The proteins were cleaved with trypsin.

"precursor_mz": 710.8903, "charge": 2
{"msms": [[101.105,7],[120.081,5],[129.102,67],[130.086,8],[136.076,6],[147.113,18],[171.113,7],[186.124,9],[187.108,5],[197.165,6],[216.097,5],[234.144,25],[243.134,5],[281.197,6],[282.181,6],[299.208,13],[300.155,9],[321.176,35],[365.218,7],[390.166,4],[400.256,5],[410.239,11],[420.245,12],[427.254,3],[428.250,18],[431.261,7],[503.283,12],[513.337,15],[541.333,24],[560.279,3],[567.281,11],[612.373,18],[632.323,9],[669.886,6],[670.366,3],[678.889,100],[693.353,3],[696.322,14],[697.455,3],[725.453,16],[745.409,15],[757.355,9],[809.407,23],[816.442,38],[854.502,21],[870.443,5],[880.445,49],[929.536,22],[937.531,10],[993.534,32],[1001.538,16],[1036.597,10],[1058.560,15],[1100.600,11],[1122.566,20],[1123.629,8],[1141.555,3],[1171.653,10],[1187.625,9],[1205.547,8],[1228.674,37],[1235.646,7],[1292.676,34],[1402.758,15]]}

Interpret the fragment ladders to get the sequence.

The precursor has m/z 710.8903 and charge 2+, which gives a neutral mass of 1419.766 Da.

y series read C-terminus first; origin at water plus a proton (19.018):
y1 147.113: +128.095 = K
y2 234.144: +87.031 = S
y3 321.176: +87.032 = S
y4 420.245: +99.069 = V
y5 567.281: +147.036 = M(+15.99)
y6 696.322: +129.041 = E
y7 809.407: +113.085 = L/I
y8 880.445: +71.038 = A
y9 993.534: +113.089 = L/I
y10 1122.566: +129.032 = E
y11 1235.646: +113.080 = L/I
y12 1292.676: +57.030 = G
From the final y ion to the full peptide (MH+): 128.10 = K

Starting from a proton (1.007), the b series reads from the N-terminus:
b2 186.124: +185.117 = a gap (could be G + K, in either order)
b3 299.208: +113.084 = L/I
b4 428.250: +129.042 = E
b5 541.333: +113.083 = L/I
b6 612.373: +71.040 = A
b7 725.453: +113.080 = L/I
b8 854.502: +129.049 = E
b9 1001.538: +147.036 = M(+15.99)
b10 1100.600: +99.062 = V
b11 1187.625: +87.025 = S
End of the b ladder to MH+ - H2O: 215.14 = a gap (could be K + S, in either order)

The peptide that matches is KGLEIALEM[+15.9949]VSSK, with a calculated mass of 1419.764 Da. Telling L from I takes more than these masses.

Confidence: 99%
Fragment annotation:
mz,ion
678.889,precursor-64^2
129.102,y1-18
880.445,y8
816.442,y8-64
1228.674,y12-64
321.176,y3
1292.676,y12
993.534,y9
234.144,y2
541.333,b5
809.407,y7
854.502,b8
1122.566,y10
147.113,y1
428.250,b4
612.373,b6
725.453,b7
1001.538,b9
745.409,y7-64
513.337,a5
696.322,y6
299.208,b3
503.283,y5-64
420.245,y4
410.239,b4-18
1100.600,b10
567.281,y5
1036.597,b10-64
1171.653,y11-64
937.531,b9-64
632.323,y6-64
300.155,internal GLE
186.124,b2
1187.625,b11
1123.629,b11-64
130.086,y1-17
1235.646,y11
171.113,internal GL
282.181,b3-17
281.197,b3-18
400.256,a4
243.134,internal LE
187.108,internal VS
390.166,internal LEM[+15.9949]
427.254,internal LEIA
697.455,a7